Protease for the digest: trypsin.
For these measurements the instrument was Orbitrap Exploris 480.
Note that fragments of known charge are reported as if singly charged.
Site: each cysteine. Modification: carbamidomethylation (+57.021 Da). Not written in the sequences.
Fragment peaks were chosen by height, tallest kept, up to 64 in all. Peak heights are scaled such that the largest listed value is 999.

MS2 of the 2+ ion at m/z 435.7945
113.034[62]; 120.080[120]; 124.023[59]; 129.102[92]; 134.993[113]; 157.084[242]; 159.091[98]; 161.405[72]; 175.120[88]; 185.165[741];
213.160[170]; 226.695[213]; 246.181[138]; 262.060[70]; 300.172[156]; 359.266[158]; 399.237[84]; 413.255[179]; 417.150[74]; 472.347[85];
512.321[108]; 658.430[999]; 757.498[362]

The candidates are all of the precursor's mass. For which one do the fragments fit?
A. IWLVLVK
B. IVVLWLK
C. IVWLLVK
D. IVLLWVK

Selected: C, IVWLLVK. Matched b and y ions by option: 6 for A, 3 for B, 8 for C and 4 for D.

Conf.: confident
Annotation: 129.10 is y1-H2O | 159.09 is imm(W) | 185.17 is a2 | 213.16 is b2 | 246.18 is y2 | 300.17 is int(WL) | 359.27 is y3 | 399.24 is b3 | 413.26 is int(WLL) | 472.35 is y4 | 512.32 is b4 | 658.43 is y5 | 757.50 is y6